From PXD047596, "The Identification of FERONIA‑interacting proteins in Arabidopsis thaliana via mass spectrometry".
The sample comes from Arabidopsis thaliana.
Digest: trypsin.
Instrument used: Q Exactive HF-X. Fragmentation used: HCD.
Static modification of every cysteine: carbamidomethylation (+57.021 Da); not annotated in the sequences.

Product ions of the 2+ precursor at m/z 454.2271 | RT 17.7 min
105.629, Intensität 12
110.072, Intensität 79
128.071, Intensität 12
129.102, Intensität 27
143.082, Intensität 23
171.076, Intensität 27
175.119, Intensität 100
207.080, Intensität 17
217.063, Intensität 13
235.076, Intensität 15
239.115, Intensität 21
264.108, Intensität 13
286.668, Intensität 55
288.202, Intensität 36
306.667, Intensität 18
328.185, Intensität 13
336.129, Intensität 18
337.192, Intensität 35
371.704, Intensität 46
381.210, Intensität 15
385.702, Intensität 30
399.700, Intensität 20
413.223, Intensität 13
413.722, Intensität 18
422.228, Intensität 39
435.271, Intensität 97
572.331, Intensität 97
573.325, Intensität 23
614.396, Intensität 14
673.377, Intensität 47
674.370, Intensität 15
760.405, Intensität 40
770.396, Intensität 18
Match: M(ox)STHFIR (99%)
Error: +1.6 ppm
Share of listed intensity explained: 73%
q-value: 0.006
Observed mass: 906.440 Da
Peak labels:
105.629, Intensität 12 <none>
110.072, Intensität 79 <imm. H>
128.071, Intensität 12 <none>
129.102, Intensität 27 <none>
143.082, Intensität 23 <none>
171.076, Intensität 27 <b2-CH4SO>
175.119, Intensität 100 <y1>
207.080, Intensität 17 <a2>
217.063, Intensität 13 <b2-H2O>
235.076, Intensität 15 <b2>
239.115, Intensität 21 <int(TH)>
264.108, Intensität 13 <none>
286.668, Intensität 55 <y4²⁺>
288.202, Intensität 36 <y2>
306.667, Intensität 18 <none>
328.185, Intensität 13 <y5-H2O²⁺>
336.129, Intensität 18 <none>
337.192, Intensität 35 <y5²⁺>
371.704, Intensität 46 <y6-H2O²⁺>
381.210, Intensität 15 <none>
385.702, Intensität 30 <none>
399.700, Intensität 20 <none>
413.223, Intensität 13 <none>
413.722, Intensität 18 <none>
422.228, Intensität 39 <precursor-CH4SO²⁺>
435.271, Intensität 97 <y3>
572.331, Intensität 97 <y4>
573.325, Intensität 23 <none>
614.396, Intensität 14 <none>
673.377, Intensität 47 <y5>
674.370, Intensität 15 <none>
760.405, Intensität 40 <y6>
770.396, Intensität 18 <none>